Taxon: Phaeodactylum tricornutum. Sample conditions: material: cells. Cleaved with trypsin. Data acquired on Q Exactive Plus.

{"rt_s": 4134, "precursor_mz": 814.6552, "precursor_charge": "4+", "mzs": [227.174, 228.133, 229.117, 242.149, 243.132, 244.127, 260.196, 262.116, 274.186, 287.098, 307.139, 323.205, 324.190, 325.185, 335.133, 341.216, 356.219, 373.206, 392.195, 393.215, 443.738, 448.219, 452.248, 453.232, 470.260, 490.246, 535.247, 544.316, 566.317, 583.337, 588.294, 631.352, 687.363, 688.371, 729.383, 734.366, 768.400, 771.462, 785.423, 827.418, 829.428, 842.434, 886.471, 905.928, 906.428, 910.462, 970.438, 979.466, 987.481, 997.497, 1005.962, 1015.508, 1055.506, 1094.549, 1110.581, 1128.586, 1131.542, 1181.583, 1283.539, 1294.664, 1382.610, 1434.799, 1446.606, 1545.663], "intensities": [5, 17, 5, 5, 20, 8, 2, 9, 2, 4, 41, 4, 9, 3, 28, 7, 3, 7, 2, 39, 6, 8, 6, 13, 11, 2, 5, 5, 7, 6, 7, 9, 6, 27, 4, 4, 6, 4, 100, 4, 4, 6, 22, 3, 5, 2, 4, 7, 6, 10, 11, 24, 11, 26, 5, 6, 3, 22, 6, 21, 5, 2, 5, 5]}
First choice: QVIELYTEDGM(ox)DRPFFAVIETPGSGNVVR
Match probability: 99%
Runners-up: n/a
Modified residues: oxidation on M11
Elemental formula: C144H223N37O47S
Bond coverage: 14 of 28
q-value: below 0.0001
Source protein: Uncharacterized protein (PTTT1_LOCUS37578, A0A8J9SBM9)
Residues: 192-220
Explained peaks:
y2: 274.186
y5: 544.316
y6: 631.352
y7: 688.371
y8: 785.423
y8^2+: 393.215
y9: 886.471
y9^2+: 443.738
y10: 1015.508
y11: 1128.586
b2: 228.133
b3: 341.216
b4: 470.260
b5: 583.337
b15^2+: 905.928
b16^2+: 979.466
y8-NH3: 768.400
y10-H2O: 997.497
y11-H2O: 1110.581
b3-H2O: 323.205
b3-NH3: 324.190
b4-H2O: 452.248
b4-NH3: 453.232
b5-NH3: 566.317
b6-NH3: 729.383
b16-H2O^2+: 970.438
b17-H2O^2+: 1005.962
b18-H2O^2+: 1055.506
internal IE: 243.132
internal IEL: 356.219
internal PFF: 392.195
b15^2+ 13C: 906.428